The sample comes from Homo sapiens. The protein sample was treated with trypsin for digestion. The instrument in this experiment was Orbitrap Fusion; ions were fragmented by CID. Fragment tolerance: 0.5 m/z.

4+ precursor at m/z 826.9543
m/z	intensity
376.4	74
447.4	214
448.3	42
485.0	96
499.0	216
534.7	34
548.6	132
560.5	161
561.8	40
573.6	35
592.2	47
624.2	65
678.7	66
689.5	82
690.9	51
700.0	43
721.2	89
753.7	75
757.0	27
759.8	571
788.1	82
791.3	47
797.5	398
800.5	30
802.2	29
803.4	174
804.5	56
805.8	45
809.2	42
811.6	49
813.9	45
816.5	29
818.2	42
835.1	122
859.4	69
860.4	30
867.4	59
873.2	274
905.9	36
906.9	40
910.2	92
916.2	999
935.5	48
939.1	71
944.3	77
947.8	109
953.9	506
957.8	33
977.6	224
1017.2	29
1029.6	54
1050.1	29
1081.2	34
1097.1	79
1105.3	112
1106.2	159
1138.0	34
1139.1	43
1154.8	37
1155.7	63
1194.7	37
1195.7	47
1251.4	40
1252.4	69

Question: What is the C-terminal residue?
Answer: K, that is, lysine.

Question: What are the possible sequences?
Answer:
1) [+229.1629]-TLEQTGHVSSENK[+229.1629]YQDILNEIAK[+229.1629], 0.99

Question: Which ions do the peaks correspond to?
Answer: y1 (376.4) | y2 (447.4) | y2 13C (448.3) | b7^2 (499.0) | b8^2 (548.6) | y3 (560.5) | y4 (689.5) | b11^2 (700.0) | b15^3 (721.2) | b12^2 (757.0) | b16^3 (759.8) | b17^3 (797.5) | y5 (803.4) | y5 13C (804.5) | b18^3 or y18^3 (835.1) | b6 (859.4) | b6 13C (860.4) | b19^3 (873.2) | b20^3 (916.2) | y12^2 or b21^3 (953.9) | b22^3 (977.6) | b14^2 (1017.2) | y7 (1029.6) | b15^2 (1081.2)

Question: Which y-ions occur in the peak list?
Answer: y1, y2, y3, y4, y5 and y7.

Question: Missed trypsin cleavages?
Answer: 1 left uncut: after K13.

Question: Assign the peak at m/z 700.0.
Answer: m/z 700.0 represents b11^2, namely the first 11 residues (TLEQTGHVSSE), charge 2+.